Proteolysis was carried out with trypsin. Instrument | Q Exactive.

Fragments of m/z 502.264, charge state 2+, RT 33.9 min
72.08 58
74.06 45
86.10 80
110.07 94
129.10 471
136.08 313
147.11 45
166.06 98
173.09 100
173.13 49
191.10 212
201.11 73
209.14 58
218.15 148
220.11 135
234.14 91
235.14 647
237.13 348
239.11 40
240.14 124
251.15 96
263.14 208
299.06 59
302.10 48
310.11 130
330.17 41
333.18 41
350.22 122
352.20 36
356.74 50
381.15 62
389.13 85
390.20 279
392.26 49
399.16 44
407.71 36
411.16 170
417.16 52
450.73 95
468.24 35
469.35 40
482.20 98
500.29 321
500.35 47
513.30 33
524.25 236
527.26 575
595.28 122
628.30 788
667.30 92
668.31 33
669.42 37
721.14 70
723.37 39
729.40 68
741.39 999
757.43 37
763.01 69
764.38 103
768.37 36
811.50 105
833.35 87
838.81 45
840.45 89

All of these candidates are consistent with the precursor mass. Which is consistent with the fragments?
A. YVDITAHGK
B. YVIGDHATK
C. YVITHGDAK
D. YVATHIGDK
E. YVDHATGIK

C. Looking at matched b and y ions, we get 4 for A, 5 for B, 9 for C, 4 for D and 4 for E.

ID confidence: 0.99
Matched peaks:
- 72.08: V immonium
- 74.06: T immonium
- 86.10: L/I immonium
- 110.07: H immonium
- 129.10: y1-18
- 136.08: Y immonium
- 147.11: y1
- 218.15: y2
- 235.14: a2
- 239.11: internal TH
- 263.14: b2
- 310.11: internal HGD
- 333.18: y3
- 352.20: internal ITH
- 381.15: internal HGDA
- 390.20: y4
- 411.16: internal THGD
- 527.26: y5
- 628.30: y6
- 741.39: y7
- 768.37: b7-18
- 840.45: y8